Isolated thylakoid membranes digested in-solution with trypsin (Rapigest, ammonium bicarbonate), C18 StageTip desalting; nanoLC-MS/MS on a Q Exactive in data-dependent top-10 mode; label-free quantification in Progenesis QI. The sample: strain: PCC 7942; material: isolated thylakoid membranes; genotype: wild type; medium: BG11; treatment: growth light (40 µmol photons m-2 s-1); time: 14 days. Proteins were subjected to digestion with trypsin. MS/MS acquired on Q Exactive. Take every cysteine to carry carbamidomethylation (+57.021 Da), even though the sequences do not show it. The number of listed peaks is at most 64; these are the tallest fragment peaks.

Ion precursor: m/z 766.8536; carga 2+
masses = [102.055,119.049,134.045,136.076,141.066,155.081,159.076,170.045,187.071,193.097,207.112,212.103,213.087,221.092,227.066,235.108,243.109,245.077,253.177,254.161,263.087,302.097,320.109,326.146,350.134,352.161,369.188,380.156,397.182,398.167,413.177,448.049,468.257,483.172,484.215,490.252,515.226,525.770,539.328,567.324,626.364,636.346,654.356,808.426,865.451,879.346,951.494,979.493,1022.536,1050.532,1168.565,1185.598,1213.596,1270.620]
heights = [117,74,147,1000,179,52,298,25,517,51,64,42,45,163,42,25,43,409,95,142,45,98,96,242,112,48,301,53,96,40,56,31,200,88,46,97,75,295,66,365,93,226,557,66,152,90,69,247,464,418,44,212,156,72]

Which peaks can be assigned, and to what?
imm(E)	102.06
y1	134.05
imm(Y)	136.08
int. PG	155.08
int. GE-CO	159.08
int. GE	187.07
int. YG-CO	193.10
int. AY-CO	207.11
int. PGG	212.10
int. PD	213.09
int. YG	221.09
int. AY	235.11
int. GNA	243.11
y2-H2O	245.08
b2	254.16
y2	263.09
y3-H2O	302.10
y3	320.11
int. PGGN	326.15
int. YGE	350.13
b3-NH3	352.16
b3	369.19
int. PGGNA	397.18
b4	468.26
y4	483.17
b10(2+)	490.25
b11(2+)	525.77
a5	539.33
b5	567.32
a6	626.36
b6-H2O	636.35
b6	654.36
b8	808.43
b9	865.45
y9	879.35
a10	951.49
b10	979.49
a11	1022.54
b11	1050.53
a12	1185.60
b12	1213.60
b13	1270.62

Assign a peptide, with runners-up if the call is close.
1. RPDVVSPGGNAYGED (confident, 99%)

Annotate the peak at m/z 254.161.
m/z 254.161 represents b2, namely the first 2 residues (RP), charge 1+.

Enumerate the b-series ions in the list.
b2, b3, b4, b5, b6, b8, b9, b10, b11, b12 and b13.

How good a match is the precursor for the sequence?
Theoretical m/z = 766.8524, thus error = +1.5 ppm.

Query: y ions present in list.
y1, y2, y3, y4 and y9.